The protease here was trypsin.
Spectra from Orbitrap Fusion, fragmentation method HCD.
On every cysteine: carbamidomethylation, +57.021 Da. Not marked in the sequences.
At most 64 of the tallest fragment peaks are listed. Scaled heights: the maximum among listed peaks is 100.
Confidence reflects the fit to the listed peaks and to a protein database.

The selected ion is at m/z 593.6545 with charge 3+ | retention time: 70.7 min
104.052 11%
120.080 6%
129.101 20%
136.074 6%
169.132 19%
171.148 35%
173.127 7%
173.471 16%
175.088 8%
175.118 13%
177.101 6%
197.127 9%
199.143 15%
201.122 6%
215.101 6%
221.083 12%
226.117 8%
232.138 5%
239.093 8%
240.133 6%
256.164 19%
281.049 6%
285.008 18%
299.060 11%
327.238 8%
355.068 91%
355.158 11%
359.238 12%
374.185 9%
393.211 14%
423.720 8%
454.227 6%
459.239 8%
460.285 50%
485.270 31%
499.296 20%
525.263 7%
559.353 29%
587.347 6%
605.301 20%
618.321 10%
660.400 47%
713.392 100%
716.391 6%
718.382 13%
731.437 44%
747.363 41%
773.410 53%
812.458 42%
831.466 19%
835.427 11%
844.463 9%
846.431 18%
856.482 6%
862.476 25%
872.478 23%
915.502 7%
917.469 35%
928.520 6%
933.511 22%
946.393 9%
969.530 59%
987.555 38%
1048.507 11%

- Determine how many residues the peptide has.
  Residues: 16.

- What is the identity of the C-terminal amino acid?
  Arginine (R).

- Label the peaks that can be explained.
  175.118 -> y1, 359.238 -> y3, 460.285 -> y4, 559.353 -> y5, 660.400 -> y6, 731.437 -> y7, 862.476 -> y8, 933.511 -> y9, 393.211 -> b3, 618.321 -> b5, 747.363 -> b6, 374.185 -> b6++, 846.431 -> b7, 423.720 -> b7++, 917.469 -> b8, 459.239 -> b8++, 1048.507 -> b9, 844.463 -> y8-H2O, 915.502 -> y9-H2O, 355.158 -> int PQE, 454.227 -> int PQEV, 525.263 -> int PQEVA, 104.052 -> immonium M, 136.074 -> immonium Y

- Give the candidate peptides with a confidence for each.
  KYTPQEVAMATVTALR
Est. probability: 0.99
Probable co-eluting peptide: RTGAIVDVPVGEELLGR (3+), giving 232.138 -> y2, 499.296 -> b5, 587.347 -> y5, 713.392 -> b7, 716.391 -> y6, 773.410 -> y7, 812.458 -> b8, 872.478 -> y8, 969.530 -> y9